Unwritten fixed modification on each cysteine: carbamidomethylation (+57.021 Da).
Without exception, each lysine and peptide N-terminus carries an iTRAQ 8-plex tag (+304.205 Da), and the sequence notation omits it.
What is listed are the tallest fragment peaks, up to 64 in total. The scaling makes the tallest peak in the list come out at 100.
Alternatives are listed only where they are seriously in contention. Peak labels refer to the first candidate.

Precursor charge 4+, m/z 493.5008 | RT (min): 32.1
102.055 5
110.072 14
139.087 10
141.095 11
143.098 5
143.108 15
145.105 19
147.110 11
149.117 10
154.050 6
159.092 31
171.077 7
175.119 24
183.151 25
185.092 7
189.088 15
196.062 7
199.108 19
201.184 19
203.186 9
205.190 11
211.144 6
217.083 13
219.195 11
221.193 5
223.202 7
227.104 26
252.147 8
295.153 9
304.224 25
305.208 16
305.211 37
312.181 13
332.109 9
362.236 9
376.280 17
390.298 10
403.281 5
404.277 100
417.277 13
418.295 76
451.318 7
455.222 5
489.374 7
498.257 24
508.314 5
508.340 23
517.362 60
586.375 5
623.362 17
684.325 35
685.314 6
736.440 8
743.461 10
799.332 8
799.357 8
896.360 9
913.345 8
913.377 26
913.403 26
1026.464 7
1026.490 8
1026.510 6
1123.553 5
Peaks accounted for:
- 175.119: y1 +R
- 312.181: y2 +H
- 498.257: y3 +W
- 684.325: y5 +GE
- 799.357: y6 +D
- 913.403: y7 +N
- 1026.464: y8 +I
- 418.295: b1 +L
- 517.362: b2 +V
- 295.153: y2-NH3
- 896.360: y7-NH3
- 586.375: b3-H2O
- 390.298: a1
- 489.374: a2
- 332.109: int(SED)
- 102.055: immonium E
- 110.072: immonium H
- 159.092: immonium W
- 305.211: cleaved tag
Putative peptide: LVSEDPINDGEWHR 0.99
PTMs: only the fixed ones
Molecular formula: C79[13C]7H131N24[15N]O28
Calculated mass: 1969.9801 Da
Mass error: -3.0 ppm
Intensity explained: 40%
Cleavages seen: 9 of 13
Protein match: Heparan sulfate proteoglycan 2 (HSPG2, A0ABI8AJX6)
Position in protein: 4309-4322
Neutral mass: 1969.974 Da

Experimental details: The sample originates from Felis catus. Conditions of this sample: time: 7 days post-infection. Digestion: trypsin. MS/MS acquired on TripleTOF 5600.